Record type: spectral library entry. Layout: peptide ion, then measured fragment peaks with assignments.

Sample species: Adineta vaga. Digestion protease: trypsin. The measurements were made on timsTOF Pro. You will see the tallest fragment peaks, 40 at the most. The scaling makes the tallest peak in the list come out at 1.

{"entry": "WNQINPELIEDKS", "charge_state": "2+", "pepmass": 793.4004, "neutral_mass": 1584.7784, "m_z": [5000.00, 3970.46, 2128.07, 1584.81, 1584.70, 1583.78, 1568.76, 1485.80, 1472.76, 1467.78, 1399.71, 1323.66, 1285.67, 1267.65, 1262.61, 1187.53, 1158.61, 1157.61, 1044.52, 995.49, 930.48, 833.42, 811.38, 789.43, 784.38, 704.38, 696.34, 656.31, 643.34, 639.29, 628.31, 591.30, 582.30, 542.28, 497.25, 478.22, 429.19, 412.17, 301.13, 284.10], "relInt": [0.17, 0.04, 0.05, 1.00, 0.05, 0.82, 0.24, 0.38, 0.11, 0.08, 0.06, 0.14, 0.11, 0.06, 0.24, 0.05, 0.10, 0.06, 0.34, 0.04, 0.38, 0.05, 0.05, 0.06, 0.12, 0.07, 0.07, 0.13, 0.07, 0.07, 0.07, 0.13, 0.05, 0.12, 0.05, 0.14, 0.16, 0.06, 0.09, 0.07], "ann": ["", "", "", "", "", "", "", "", "", "", "y12", "", "y11", "y11-H2O", "", "", "", "y10", "y9", "b8", "y8", "y7", "", "", "", "y6", "", "b5", "y11²⁺", "b5-NH3", "", "y5", "", "b4", "", "y4", "b3", "b3-NH3", "b2", "b2-NH3"]}
Estimated probability: 99%

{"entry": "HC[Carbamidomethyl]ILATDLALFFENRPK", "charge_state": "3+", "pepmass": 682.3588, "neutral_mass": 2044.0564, "m_z": [5000.00, 4737.51, 2045.07, 2027.05, 1908.01, 1801.92, 1747.97, 1521.81, 1234.70, 1121.61, 1108.58, 1050.57, 995.50, 977.48, 967.51, 937.49, 926.46, 924.46, 920.47, 896.46, 817.95, 811.40, 811.38, 793.37, 790.42, 790.42, 772.39, 696.35, 678.34, 675.36, 662.33, 643.35, 626.32, 595.30, 561.31, 524.26, 514.31, 496.28, 411.18, 298.09], "relInt": [0.14, 0.45, 1.00, 0.06, 0.18, 0.05, 0.15, 0.10, 0.06, 0.23, 0.18, 0.49, 0.76, 0.04, 0.04, 0.98, 0.06, 0.39, 0.05, 0.05, 0.08, 0.06, 0.90, 0.08, 0.07, 0.73, 0.09, 0.07, 0.09, 0.05, 0.04, 0.34, 0.04, 0.22, 0.04, 0.20, 0.18, 0.05, 0.12, 0.09], "ann": ["", "", "precursor", "", "y16", "b15", "y15", "y13", "y10", "y9", "b10", "y8", "b9", "b9-H2O", "a9", "y7", "", "b8", "y7-NH3", "a8", "y14²⁺", "", "b7", "b7-H2O", "", "y6", "", "b6", "b6-H2O", "", "", "y5", "y5-NH3", "b5", "y9²⁺", "b4", "y4", "", "b3", "b2"]}
Estimated probability: 99%

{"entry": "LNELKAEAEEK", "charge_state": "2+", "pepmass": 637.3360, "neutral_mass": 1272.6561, "m_z": [1273.67, 1256.64, 1171.55, 1160.59, 1160.58, 1127.55, 1124.55, 1046.54, 1028.53, 998.52, 997.51, 917.49, 869.48, 804.41, 798.44, 786.40, 771.39, 755.39, 676.32, 669.39, 658.31, 642.35, 628.33, 605.28, 598.36, 572.29, 530.21, 529.26, 476.24, 470.26, 453.24, 442.27, 425.24, 357.18, 340.15, 330.13, 276.16, 258.15, 244.09, 228.13], "relInt": [1.00, 0.09, 0.10, 0.32, 0.05, 0.05, 0.02, 0.24, 0.10, 0.07, 0.02, 0.23, 0.04, 0.35, 0.04, 0.05, 0.05, 0.02, 0.43, 0.05, 0.05, 0.04, 0.03, 0.12, 0.03, 0.05, 0.03, 0.07, 0.10, 0.04, 0.03, 0.03, 0.03, 0.18, 0.05, 0.03, 0.06, 0.04, 0.05, 0.05], "ann": ["precursor", "", "", "", "y10", "b10", "", "y9", "y9-H2O", "b9", "", "y8", "b8", "y7", "b7", "y7-H2O", "", "", "y6", "b6", "y6-H2O", "", "precursor-H2O²⁺", "y5", "b5", "y10-NH3²⁺", "", "", "y4", "b4", "b4-NH3", "a4", "", "b3", "b3-NH3", "internal EAE", "y2", "y2-H2O", "internal NE", "b2"]}
Estimated probability: 99%

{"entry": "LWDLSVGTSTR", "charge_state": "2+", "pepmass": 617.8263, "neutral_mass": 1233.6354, "m_z": [5000.00, 4943.93, 4326.87, 3089.37, 1709.86, 1329.69, 1236.66, 1233.63, 1121.56, 1120.58, 1104.54, 1008.45, 954.50, 935.48, 917.48, 911.49, 848.43, 841.51, 822.36, 820.46, 803.45, 798.40, 784.37, 761.39, 754.38, 732.38, 707.37, 693.36, 665.38, 661.34, 647.31, 627.39, 521.27, 484.22, 464.24, 415.20, 363.20, 302.11, 301.17, 272.18], "relInt": [0.25, 0.08, 0.07, 0.07, 0.19, 0.06, 0.34, 0.16, 0.09, 0.06, 0.11, 0.14, 0.15, 1.00, 0.06, 0.14, 0.15, 0.13, 0.13, 0.39, 0.10, 0.16, 0.06, 0.08, 0.11, 0.06, 0.89, 0.11, 0.06, 0.12, 0.06, 0.18, 0.48, 0.08, 0.08, 0.32, 0.08, 0.09, 0.06, 0.16], "ann": ["", "", "", "", "", "", "", "", "y10", "", "y10-NH3", "", "", "y9", "y9-H2O", "", "", "", "", "y8", "", "", "", "", "", "", "y7", "", "", "", "", "", "y5", "", "y4", "b3", "y3", "internal WD", "", "a2"]}
Estimated probability: 99%

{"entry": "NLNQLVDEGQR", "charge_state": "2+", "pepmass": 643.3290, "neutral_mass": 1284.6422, "m_z": [2329.00, 2005.94, 1284.72, 1284.64, 1268.60, 1267.69, 1250.58, 1060.49, 1058.52, 1041.50, 1023.47, 984.44, 944.48, 931.45, 927.46, 926.45, 860.41, 816.42, 814.69, 814.36, 799.39, 771.46, 713.32, 703.34, 645.31, 636.30, 633.80, 623.30, 608.30, 604.27, 583.32, 568.28, 533.23, 512.74, 489.24, 470.23, 366.18, 360.20, 342.18, 228.14], "relInt": [0.19, 0.06, 0.18, 0.20, 0.17, 0.10, 0.06, 0.12, 0.71, 0.16, 0.13, 0.13, 0.34, 0.13, 0.17, 0.15, 0.10, 0.85, 0.07, 0.07, 0.06, 0.37, 0.09, 1.00, 0.10, 0.08, 0.13, 0.16, 0.12, 0.63, 0.14, 0.08, 0.08, 0.08, 0.19, 0.17, 0.09, 0.11, 0.08, 0.06], "ann": ["", "", "", "", "", "", "", "", "y9", "y9-NH3", "", "", "y8", "", "y8-NH3", "b8", "", "y7", "", "", "y7-NH3", "", "", "y6", "", "", "", "", "", "y5", "b5", "", "", "", "y4", "b4", "", "y3", "b3", "b2"]}
Estimated probability: 99%

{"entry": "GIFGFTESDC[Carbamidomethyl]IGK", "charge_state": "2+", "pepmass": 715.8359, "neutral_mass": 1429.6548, "m_z": [5000.00, 4552.15, 2145.62, 2144.18, 1433.73, 1430.74, 1412.65, 1260.56, 1242.55, 1114.45, 1113.49, 1095.48, 1056.47, 1043.59, 912.56, 909.40, 909.37, 892.35, 891.39, 820.38, 808.35, 790.34, 765.31, 679.34, 679.31, 637.25, 594.27, 592.28, 522.27, 494.28, 477.25, 460.18, 420.23, 408.19, 375.20, 352.16, 347.21, 324.17, 318.18, 300.17], "relInt": [0.13, 0.04, 0.05, 0.17, 0.04, 0.07, 0.14, 0.51, 0.18, 0.10, 0.76, 0.13, 0.50, 0.05, 0.08, 1.00, 0.06, 0.04, 0.04, 0.07, 0.49, 0.07, 0.04, 0.05, 0.49, 0.05, 0.04, 0.10, 0.07, 0.18, 0.18, 0.04, 0.04, 0.08, 0.13, 0.08, 0.09, 0.05, 0.05, 0.04], "ann": ["", "", "", "", "", "", "", "y11", "y11-H2O", "b10", "y10", "y10-H2O", "y9", "", "", "y8", "", "", "y8-H2O", "", "y7", "y7-H2O", "", "", "y6", "", "", "y5", "b5", "a5", "y4", "", "", "", "b4", "internal FGF", "a4", "", "b3", "b3-H2O"]}
Estimated probability: 99%